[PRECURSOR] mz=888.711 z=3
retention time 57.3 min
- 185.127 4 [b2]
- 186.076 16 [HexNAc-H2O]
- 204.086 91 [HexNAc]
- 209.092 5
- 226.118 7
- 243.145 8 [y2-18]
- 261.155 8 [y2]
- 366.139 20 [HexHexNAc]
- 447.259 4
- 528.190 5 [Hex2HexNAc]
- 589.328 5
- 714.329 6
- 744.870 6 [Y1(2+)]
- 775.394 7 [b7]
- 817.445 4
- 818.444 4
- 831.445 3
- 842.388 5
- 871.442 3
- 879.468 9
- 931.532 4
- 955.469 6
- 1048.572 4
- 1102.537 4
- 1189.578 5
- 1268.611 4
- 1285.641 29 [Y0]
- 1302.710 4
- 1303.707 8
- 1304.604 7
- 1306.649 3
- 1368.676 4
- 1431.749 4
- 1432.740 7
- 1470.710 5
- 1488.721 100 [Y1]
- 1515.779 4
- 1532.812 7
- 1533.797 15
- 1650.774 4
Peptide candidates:
- ALDSFLQSYN(+1378.48)K, fairly high, 90%
Modified residues: an N-glycan of composition HexNAc2Hex6 on N10
Monoisotopic mass: 2663.1107 Da
Intensity explained: 66%
Backbone bonds with an ion: 3 of 10
Source protein: Sodium/potassium-transporting ATPase subunit beta-2 (100120521, A0A7M7G561)
Protein positions: 122-132
Precursor neutral mass: 2663.111 Da
Order taken from the database: A1-L2, D3-Q7, S8-Y9, N10-K11

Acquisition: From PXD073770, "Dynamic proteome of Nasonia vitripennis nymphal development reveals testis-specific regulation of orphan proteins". The biological material was derived from Nasonia vitripennis. The proteins were cleaved with trypsin. The instrument used was Q Exactive HF.